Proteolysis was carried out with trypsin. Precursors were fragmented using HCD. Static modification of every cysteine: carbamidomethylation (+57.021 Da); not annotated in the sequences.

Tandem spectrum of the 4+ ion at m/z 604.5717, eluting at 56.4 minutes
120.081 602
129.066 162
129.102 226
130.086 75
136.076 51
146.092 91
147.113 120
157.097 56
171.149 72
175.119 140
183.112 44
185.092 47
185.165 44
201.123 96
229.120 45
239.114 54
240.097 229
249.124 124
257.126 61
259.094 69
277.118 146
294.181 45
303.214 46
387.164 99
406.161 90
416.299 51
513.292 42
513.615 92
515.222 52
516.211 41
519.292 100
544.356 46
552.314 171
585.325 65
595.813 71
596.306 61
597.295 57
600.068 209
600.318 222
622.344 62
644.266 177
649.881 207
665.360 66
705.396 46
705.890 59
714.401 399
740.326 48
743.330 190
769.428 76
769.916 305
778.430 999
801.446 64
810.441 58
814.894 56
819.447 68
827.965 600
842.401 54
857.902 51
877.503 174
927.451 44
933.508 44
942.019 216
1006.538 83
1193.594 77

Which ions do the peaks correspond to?
175.119 [y1] | 303.214 [y2] | 416.299 [y3] | 544.356 [y4] | 649.881 [y10++] | 714.401 [y11++] | 778.430 [y12++] | 519.292 [y12+++] | 827.965 [y13++] | 552.314 [y13+++] | 877.503 [y14++] | 942.019 [y15++] | 1006.538 [y16++] | 257.126 [b2] | 705.396 [y11-H2O++] | 705.890 [y11-NH3++] | 769.428 [y12-H2O++] | 769.916 [y12-NH3++] | 819.447 [y13-NH3++] | 933.508 [y15-NH3++] | 239.114 [b2-H2O] | 240.097 [b2-NH3] | 387.164 [b3-NH3] | 515.222 [b4-H2O] | 516.211 [b4-NH3] | 644.266 [b5-H2O] | 743.330 [b6-H2O] | 842.401 [b7-H2O] | 927.451 [b15-H2O++] | 600.068 [precursor-H2O++++] | 600.318 [precursor-NH3++++] | 201.123 [int(EV-CO)] | 229.120 [int(EV)] | 249.124 [int(FE-CO)] | 259.094 [int(EE)] | 277.118 [int(FE)] | 406.161 [int(FEE)] | 120.081 [imm F]

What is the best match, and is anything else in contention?
QQFEEVVQELRVEQEQIKR (prob. 99%)

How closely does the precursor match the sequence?
Theory gives m/z 604.5711; the error is then +1.0 ppm.

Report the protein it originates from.
Pleckstrin homology domain-containing family D member 1 (Plekhd1, B2RPU2, Mus musculus), residues 199 to 217.

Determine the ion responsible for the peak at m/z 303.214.
The peak at m/z 303.214 is y2: the last 2 residues (KR), charge 1+.